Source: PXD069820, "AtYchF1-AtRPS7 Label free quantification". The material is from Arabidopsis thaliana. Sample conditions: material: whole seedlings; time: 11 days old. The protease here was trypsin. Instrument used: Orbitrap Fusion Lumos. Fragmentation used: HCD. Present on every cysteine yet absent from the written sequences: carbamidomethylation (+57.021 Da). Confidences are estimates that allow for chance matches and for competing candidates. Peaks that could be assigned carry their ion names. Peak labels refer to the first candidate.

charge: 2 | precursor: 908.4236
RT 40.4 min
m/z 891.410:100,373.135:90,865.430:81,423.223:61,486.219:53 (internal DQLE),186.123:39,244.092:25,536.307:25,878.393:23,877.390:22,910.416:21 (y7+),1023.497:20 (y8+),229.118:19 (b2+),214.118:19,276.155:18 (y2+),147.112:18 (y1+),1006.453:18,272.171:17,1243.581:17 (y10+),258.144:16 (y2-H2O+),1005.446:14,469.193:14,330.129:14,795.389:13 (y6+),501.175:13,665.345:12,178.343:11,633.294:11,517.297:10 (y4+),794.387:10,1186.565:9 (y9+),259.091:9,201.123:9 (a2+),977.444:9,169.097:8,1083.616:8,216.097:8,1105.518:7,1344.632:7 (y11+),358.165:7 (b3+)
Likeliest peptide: LDENTGYIDYDQLEK
Posterior probability: 0.90
Mods: none
Chemical formula: C79H118N18O31
Theoretical neutral mass: 1814.8210 Da
Precursor error: +6.4 ppm
Matched intensity: 26%
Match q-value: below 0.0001